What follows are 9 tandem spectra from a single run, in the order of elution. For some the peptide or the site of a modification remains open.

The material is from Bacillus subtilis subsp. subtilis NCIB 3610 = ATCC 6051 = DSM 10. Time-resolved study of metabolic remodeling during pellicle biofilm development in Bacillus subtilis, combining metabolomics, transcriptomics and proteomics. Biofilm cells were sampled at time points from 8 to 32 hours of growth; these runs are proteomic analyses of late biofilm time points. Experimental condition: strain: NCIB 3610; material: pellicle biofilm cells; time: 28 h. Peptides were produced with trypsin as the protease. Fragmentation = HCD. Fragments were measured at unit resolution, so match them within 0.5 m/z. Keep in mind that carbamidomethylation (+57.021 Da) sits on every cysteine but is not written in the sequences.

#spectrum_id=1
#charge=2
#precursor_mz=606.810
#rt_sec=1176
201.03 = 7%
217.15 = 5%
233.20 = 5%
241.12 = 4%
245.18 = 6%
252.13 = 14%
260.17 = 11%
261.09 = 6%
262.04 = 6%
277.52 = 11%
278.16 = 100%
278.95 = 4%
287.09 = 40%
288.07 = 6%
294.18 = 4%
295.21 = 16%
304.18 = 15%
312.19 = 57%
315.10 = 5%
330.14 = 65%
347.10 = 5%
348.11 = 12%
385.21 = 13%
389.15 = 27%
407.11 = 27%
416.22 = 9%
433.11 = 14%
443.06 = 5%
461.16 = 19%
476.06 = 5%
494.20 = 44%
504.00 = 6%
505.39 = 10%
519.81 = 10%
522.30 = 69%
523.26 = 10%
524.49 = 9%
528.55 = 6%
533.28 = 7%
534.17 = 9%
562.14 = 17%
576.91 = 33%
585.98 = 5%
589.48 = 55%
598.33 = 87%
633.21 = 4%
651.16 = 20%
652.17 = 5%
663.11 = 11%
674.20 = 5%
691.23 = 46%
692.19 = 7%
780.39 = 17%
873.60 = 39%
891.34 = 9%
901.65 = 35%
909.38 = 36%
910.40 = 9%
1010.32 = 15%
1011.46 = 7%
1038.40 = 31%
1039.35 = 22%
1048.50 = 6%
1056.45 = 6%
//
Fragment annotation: 312.19 y2, 522.30 y4, 651.16 y5, 780.39 y6, 909.38 y7, 533.28 y8(2+), 304.18 b2, 433.11 b3, 562.14 b4, 691.23 b5, 1038.40 b8, 519.81 b8(2+), 294.18 y2-H2O, 295.21 y2-NH3, 407.11 y3-H2O, 633.21 y5-H2O, 891.34 y7-H2O, 1048.50 y8-NH3, 287.09 b2-NH3, 416.22 b3-NH3, 674.20 b5-NH3, 534.17 a4, 523.26 y4 iso1, 652.17 y5 iso1, 692.19 b5 iso1, 910.40 y7 iso1, 1039.35 b8 iso1
Best match: FREEEPIHR
Confidence: 99%
Not ruled out: none close
Backbone bonds with an ion: 7 of 8
Order not fixed by the main ion series: P6-I7

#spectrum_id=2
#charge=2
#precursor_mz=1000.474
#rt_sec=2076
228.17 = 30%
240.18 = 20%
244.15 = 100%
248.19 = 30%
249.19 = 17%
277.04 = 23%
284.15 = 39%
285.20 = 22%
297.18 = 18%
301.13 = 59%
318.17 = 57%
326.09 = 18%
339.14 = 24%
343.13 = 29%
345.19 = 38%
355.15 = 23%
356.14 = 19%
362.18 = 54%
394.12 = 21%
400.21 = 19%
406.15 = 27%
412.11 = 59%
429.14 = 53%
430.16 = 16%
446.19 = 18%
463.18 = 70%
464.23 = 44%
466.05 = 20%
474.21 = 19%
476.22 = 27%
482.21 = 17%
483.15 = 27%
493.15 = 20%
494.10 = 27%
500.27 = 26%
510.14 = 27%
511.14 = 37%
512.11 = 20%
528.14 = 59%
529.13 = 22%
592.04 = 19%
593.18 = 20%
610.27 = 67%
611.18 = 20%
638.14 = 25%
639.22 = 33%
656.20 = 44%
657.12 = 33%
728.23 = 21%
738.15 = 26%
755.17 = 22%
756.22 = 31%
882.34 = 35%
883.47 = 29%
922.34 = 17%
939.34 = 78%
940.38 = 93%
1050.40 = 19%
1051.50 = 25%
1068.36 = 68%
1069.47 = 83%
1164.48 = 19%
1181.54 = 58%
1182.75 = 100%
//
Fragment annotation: 248.19 y2, 362.18 y3, 463.18 y4, 610.27 y5, 882.34 y8, 939.34 y9, 1068.36 y10, 1181.54 y11, 301.13 b3, 429.14 b4, 528.14 b5, 656.20 b6, 446.19 y4-NH3, 593.18 y5-NH3, 922.34 y9-NH3, 1050.40 y10-H2O, 1164.48 y11-NH3, 412.11 b4-NH3, 510.14 b5-H2O, 511.14 b5-NH3, 638.14 b6-H2O, 639.22 b6-NH3, 500.27 a5, 430.16 b4 iso1, 529.13 b5 iso1, 611.18 y5 iso1
Best match: GQDQVQYLEGGSQFTNTK
Confidence: 99%
Not ruled out: none close
Backbone bonds with an ion: 12 of 17
Order not fixed by the main ion series: G1-D3, G11-Q13, T17-K18

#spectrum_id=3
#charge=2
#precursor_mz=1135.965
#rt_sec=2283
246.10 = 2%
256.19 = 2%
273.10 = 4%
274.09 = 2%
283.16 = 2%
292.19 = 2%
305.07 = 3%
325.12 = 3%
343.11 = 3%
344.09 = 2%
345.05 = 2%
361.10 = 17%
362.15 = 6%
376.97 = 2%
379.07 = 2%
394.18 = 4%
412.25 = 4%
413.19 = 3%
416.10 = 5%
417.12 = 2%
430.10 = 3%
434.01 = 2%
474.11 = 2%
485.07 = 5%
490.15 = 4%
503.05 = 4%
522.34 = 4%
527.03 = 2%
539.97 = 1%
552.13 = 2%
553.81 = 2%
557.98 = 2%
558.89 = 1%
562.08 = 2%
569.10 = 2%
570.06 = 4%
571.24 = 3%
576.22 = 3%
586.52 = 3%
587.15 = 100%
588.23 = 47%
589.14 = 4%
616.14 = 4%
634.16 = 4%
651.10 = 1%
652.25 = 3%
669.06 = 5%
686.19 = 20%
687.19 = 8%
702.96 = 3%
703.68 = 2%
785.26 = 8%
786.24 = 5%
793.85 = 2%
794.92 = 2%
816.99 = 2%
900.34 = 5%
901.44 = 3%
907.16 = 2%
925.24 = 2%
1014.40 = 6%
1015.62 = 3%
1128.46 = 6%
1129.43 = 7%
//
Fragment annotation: 361.10 y3, 490.15 y4, 587.15 y5, 686.19 y6, 785.26 y7, 900.34 y8, 1014.40 y9, 1128.46 y10, 652.25 b6, 343.11 y3-H2O, 416.10 b4-H2O, 503.05 b5-H2O, 634.16 b6-H2O, 907.16 b8-H2O, 362.15 y3 iso1, 588.23 y5 iso1, 687.19 y6 iso1, 901.44 y8 iso1
Best match: ESGCSMCLSMNNDVVPEGER
Confidence: 99%
Not ruled out: none close
Backbone bonds with an ion: 9 of 19
Order not fixed by the main ion series: E1-M6, C7-M10, G18-R20

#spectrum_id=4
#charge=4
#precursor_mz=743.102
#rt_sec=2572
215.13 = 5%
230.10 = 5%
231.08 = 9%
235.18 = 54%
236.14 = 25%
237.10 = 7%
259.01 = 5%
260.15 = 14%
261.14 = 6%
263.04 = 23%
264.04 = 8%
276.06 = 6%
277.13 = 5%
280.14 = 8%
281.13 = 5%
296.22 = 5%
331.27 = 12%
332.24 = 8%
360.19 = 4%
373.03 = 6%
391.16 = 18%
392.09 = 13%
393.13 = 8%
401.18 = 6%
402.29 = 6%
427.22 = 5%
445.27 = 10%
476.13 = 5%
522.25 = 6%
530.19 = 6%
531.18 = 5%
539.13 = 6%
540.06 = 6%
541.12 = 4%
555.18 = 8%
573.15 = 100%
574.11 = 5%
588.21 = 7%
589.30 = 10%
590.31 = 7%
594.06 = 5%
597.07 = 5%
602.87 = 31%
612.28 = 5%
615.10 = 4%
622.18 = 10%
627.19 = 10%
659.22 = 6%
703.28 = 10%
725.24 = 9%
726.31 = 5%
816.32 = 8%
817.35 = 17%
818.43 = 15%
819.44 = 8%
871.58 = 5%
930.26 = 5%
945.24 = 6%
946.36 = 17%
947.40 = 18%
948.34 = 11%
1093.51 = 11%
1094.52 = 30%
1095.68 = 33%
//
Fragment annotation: 530.19 y4, 215.13 b2, 373.03 b4
Best match: VDGTMHACGHDFHTASIIGTAM[+15.9949]LLNQR
Confidence: 35%
Not ruled out: VDGTM[+15.9949]HACGHDFHTASIIGTAMLLNQR (25%); another sequence or form (40%)

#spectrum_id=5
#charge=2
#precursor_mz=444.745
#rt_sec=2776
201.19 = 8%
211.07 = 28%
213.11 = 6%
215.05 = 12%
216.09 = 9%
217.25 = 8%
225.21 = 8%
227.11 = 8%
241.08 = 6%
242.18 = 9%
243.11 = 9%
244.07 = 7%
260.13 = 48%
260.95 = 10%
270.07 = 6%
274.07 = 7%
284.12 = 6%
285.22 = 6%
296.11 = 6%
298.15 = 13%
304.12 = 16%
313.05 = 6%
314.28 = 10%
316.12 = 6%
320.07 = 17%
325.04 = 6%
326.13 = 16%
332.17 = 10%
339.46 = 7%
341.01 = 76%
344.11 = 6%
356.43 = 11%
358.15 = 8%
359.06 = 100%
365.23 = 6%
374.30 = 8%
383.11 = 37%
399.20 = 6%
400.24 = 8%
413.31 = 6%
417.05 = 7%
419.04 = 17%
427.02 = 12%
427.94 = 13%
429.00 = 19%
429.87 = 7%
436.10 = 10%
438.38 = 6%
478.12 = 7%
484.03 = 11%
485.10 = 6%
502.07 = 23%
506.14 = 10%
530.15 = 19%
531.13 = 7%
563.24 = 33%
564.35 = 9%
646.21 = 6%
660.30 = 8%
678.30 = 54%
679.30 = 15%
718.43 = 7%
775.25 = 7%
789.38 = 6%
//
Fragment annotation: 260.13 y2, 359.06 y3, 506.14 y4, 563.24 y5, 678.30 y6, 211.07 b2, 326.13 b3, 383.11 b4, 530.15 b5, 242.18 y2-H2O, 660.30 y6-H2O, 298.15 a3, 531.13 b5 iso1, 564.35 y5 iso1, 679.30 y6 iso1
Best match: [-17.0265]-QVDGFVIK
Confidence: 99%
Not ruled out: none close
Backbone bonds with an ion: 5 of 7
Order not fixed by the main ion series: Q1-V2, I7-K8

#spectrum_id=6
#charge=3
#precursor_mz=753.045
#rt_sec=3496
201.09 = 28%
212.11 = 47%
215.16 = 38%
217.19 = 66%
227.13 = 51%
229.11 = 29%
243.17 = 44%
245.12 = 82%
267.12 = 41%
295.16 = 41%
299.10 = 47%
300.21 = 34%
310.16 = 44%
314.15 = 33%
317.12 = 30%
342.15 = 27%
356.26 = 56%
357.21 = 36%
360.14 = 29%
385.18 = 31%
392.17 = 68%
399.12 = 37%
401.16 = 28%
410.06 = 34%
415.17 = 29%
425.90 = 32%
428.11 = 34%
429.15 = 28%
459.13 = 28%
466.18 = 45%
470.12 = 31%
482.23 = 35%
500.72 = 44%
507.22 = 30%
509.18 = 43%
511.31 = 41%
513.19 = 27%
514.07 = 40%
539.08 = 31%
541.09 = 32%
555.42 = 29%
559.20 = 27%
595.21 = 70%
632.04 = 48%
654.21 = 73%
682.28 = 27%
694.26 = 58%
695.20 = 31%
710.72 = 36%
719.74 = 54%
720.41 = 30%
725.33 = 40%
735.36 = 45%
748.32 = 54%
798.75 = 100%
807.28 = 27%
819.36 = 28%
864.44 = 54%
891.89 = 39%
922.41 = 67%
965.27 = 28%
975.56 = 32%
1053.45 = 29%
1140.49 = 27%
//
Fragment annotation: 310.16 y2, 466.18 y4, 595.21 y5, 694.26 y6, 807.28 y7, 922.41 y8, 1053.45 y9, 1140.49 y10, 719.74 y13(2+), 559.20 b6, 819.36 b8, 428.11 b5-H2O, 695.20 y6 iso1
Best match: ASATDILFPNSSMDLVEGVYK
Confidence: 99%
Not ruled out: none close
Backbone bonds with an ion: 10 of 20
Order not fixed by the main ion series: A1-I6, L7-F8, P9-S11, G18-V19, Y20-K21

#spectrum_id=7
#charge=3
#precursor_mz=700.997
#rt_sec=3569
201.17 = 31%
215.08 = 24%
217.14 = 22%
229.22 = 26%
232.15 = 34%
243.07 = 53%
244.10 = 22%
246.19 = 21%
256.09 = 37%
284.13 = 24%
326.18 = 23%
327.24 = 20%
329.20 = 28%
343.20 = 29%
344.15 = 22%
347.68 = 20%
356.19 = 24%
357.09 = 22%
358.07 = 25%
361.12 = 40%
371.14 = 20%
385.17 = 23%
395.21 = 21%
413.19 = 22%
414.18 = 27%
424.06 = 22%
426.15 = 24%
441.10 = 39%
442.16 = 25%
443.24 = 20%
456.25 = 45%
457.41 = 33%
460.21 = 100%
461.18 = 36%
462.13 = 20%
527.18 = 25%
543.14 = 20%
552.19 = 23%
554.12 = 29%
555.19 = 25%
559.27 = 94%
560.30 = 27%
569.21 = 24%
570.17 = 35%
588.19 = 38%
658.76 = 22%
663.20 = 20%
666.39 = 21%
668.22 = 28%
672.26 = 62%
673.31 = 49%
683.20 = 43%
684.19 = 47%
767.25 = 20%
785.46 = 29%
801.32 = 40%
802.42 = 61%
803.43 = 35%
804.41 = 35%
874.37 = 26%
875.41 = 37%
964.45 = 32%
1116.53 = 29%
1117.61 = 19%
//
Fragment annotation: 232.15 y2, 361.12 y3, 460.21 y4, 559.27 y5, 672.26 y6, 801.32 y7, 964.45 y8, 767.25 b7, 569.21 b10(2+), 215.08 y2-NH3, 256.09 b3-H2O, 246.19 a3, 668.22 a6 or y11(2+), 461.18 y4 iso1, 560.30 y5 iso1
Best match: SSVCFDAPSWYELVVEGR
Confidence: 90%
Not ruled out: none close
Backbone bonds with an ion: 8 of 17
Order not fixed by the main ion series: S1-A7, P8-W10, G17-R18

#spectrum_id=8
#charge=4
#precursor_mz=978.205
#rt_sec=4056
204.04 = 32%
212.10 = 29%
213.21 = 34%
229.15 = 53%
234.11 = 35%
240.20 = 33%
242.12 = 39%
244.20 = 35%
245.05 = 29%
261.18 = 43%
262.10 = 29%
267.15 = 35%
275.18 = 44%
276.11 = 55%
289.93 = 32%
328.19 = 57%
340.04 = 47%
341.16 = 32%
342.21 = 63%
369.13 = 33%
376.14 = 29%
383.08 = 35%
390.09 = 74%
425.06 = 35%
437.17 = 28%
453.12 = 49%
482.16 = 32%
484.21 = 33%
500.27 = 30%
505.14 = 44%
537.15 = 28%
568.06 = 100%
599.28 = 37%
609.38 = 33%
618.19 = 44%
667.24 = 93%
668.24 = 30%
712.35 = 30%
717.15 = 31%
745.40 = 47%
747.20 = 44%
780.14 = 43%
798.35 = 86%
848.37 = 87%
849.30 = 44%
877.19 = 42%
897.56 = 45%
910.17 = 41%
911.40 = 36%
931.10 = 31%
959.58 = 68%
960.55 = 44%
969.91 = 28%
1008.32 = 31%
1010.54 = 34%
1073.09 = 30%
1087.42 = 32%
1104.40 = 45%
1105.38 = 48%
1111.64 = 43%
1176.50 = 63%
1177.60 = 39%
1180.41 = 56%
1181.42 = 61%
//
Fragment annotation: 204.04 y2, 275.18 y3, 390.09 y4, 505.14 y5, 618.19 y6, 747.20 y7, 848.37 y8, 1104.40 y10, 1180.41 b10, 931.10 b17(2+), 959.58 b18(2+), 437.17 a4
Best match: MYGLSCHAMEPNNGINAGILLCEFLQQTELDDAGK
Confidence: 90%
Not ruled out: none close
Backbone bonds with an ion: 11 of 34
Order not fixed by the main ion series: M1-E10, P11-A17, I19-L25, G34-K35

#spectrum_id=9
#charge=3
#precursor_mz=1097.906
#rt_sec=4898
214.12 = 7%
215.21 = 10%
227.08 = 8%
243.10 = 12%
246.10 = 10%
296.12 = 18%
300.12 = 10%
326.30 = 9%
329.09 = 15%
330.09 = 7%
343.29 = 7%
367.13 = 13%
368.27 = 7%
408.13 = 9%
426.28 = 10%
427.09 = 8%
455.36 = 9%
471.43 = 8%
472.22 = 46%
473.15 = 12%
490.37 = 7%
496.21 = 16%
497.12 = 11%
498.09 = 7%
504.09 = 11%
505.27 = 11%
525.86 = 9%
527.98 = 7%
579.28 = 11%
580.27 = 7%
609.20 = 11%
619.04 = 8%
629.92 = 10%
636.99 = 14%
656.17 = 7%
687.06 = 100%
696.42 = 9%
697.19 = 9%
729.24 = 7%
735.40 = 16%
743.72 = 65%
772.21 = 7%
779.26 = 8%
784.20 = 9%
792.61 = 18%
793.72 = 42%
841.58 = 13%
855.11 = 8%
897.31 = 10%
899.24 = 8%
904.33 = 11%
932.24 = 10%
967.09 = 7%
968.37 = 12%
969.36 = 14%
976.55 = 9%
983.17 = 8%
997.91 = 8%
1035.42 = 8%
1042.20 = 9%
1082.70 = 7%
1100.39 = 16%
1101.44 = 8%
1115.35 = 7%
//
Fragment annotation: 246.10 y2, 472.22 y4, 897.31 y7, 968.37 y8, 215.21 b2, 329.09 b3, 579.28 b5, 735.40 b6, 490.37 b8(2+), 687.06 b11(2+), 743.72 b12(2+), 841.58 b14(2+), 473.15 y4 iso1
Best match: TINIHRPFMFDLVPVVAEIMADFYPEVK
Confidence: 90%
Not ruled out: none close
Backbone bonds with an ion: 12 of 27
Order not fixed by the main ion series: T1-I2, I4-H5, P7-F8, M9-D11, V13-P14, V15-M20, D22-Y24, P25-E26, V27-K28